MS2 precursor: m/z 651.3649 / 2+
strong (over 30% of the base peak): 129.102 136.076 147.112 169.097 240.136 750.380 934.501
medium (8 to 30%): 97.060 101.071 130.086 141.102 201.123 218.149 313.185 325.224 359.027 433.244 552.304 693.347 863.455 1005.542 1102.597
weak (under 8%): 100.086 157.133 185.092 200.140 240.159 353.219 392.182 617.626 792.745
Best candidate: KAPAAIGPYSQAK
Confidence: near certain
Precursor mass error: +1.0 ppm
Intensity explained: 86%
Observed mass: 1300.715 Da
Explained peaks: 147.112 y1, 218.149 y2, 433.244 y4, 693.347 y6, 750.380 y7, 863.455 y8, 934.501 y9, 1005.542 y10, 1102.597 y11, 200.140 b2, 129.102 y1-H2O, 130.086 y1-NH3, 201.123 y2-NH3, 141.102 int AP-CO, 169.097 int AP, 240.136 int APA, 313.185 int AAIG, 353.219 int PAAI, 101.071 imm(Q), 136.076 imm(Y)

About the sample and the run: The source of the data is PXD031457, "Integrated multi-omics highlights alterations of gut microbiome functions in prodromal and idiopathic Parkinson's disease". Sample conditions: organism: human gut metagenome; material: feces; clinical group: idiopathic REM sleep behaviour disorder. Enzyme used for proteolysis: trypsin. Spectrometer: Q Exactive HF.